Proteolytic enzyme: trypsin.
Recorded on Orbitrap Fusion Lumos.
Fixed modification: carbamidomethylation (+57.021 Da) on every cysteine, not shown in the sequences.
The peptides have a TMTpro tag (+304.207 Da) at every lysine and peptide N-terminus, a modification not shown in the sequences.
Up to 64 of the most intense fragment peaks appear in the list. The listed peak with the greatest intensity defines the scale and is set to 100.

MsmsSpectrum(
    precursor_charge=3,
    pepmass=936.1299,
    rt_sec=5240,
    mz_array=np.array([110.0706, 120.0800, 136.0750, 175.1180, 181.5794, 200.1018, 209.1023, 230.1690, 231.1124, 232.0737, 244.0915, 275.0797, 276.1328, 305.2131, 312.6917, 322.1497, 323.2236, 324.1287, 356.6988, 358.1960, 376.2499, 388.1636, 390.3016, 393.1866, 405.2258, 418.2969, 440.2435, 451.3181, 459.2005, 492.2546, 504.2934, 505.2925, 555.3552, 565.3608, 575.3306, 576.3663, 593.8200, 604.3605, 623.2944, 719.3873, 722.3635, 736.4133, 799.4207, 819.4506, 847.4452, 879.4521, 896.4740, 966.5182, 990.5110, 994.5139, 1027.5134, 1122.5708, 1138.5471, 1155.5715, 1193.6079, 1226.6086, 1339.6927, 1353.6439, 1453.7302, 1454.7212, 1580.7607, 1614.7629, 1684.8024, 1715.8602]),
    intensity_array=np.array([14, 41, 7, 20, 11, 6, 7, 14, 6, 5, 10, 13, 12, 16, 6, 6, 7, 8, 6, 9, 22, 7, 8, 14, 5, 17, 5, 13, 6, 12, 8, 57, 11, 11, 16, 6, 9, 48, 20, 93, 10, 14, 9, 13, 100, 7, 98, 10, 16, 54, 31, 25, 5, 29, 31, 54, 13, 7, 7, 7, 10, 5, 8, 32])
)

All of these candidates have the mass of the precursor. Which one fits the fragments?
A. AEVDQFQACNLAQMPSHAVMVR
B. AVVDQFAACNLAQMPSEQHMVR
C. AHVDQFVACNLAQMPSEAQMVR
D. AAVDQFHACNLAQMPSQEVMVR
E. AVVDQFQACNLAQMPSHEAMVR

Selected: A, AEVDQFQACNLAQMPSHAVMVR.

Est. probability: 99%
Peak annotations:
y1 175.1180
y3 405.2258
y4 504.2934
y5 575.3306
y6²⁺ 356.6988
y7 799.4207
y8 896.4740
y9 1027.5134
y10 1155.5715
y11 1226.6086
y12 1339.6927
y13 1453.7302
y15 1684.8024
b1 376.2499
b2 505.2925
b3 604.3605
b4 719.3873
b5 847.4452
b6 994.5139
b7 1122.5708
b8 1193.6079
b9 1353.6439
b11 1580.7607
y8-NH3 879.4521
y10-NH3 1138.5471
a3 576.3663
a5 819.4506
a6 966.5182
int QA 200.1018
int HA 209.1023
int AC 232.0737
int DQ 244.0915
int CN 275.0797
int QF 276.1328
int PSH 322.1497
int CNL 388.1636
int PSHA 393.1866
int ACNL 459.2005
int PSHAV 492.2546
int PSHAVM 623.2944
immonium H 110.0706
immonium F 120.0800
whole tag 305.2131
y13 iso1 1454.7212